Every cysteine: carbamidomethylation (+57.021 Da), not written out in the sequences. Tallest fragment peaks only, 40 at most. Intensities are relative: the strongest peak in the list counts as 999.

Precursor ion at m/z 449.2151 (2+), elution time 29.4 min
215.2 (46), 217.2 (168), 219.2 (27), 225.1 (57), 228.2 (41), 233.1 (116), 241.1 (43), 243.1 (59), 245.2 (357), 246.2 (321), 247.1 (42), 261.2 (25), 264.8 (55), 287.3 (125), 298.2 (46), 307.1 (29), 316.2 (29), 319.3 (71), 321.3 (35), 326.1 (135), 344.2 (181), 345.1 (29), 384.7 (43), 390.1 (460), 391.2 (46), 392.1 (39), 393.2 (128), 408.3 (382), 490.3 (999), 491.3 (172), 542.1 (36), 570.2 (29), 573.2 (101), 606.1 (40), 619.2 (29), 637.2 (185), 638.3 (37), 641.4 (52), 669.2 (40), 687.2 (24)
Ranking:
* EMM(+15.99)PFVK, 0.99
Theoretical neutral mass: 896.4136 Da
Precursor mass error: +2.3 ppm
Bonds covered: 4 of 6
Taxon: Bacillus subtilis
Measured neutral mass: 896.416 Da
Residues the ladder does not order: F5-K7
Peak assignments:
393.2 → y3 +FVK
490.3 → y4 +P
637.2 → y5 +M(+15.99)
384.7 → y6++ +M
261.2 → b2 +EM
228.2 → y2-H2O
243.1 → b2-H2O
390.1 → b3-H2O
233.1 → a2
391.2 → b3-H2O isotope
491.3 → y4 isotope
638.3 → y5 isotope

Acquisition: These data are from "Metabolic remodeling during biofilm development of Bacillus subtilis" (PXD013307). Origin (species): Bacillus subtilis subsp. subtilis NCIB 3610 = ATCC 6051 = DSM 10. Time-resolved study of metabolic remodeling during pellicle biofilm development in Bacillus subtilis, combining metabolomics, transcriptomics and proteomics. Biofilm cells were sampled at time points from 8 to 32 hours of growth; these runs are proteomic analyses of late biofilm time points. Sample details: strain: NCIB 3610; material: pellicle biofilm cells; time: 32 h. Digested with trypsin. Which fragmentation method? HCD. Expect fragment mass errors of up to 0.5 m/z.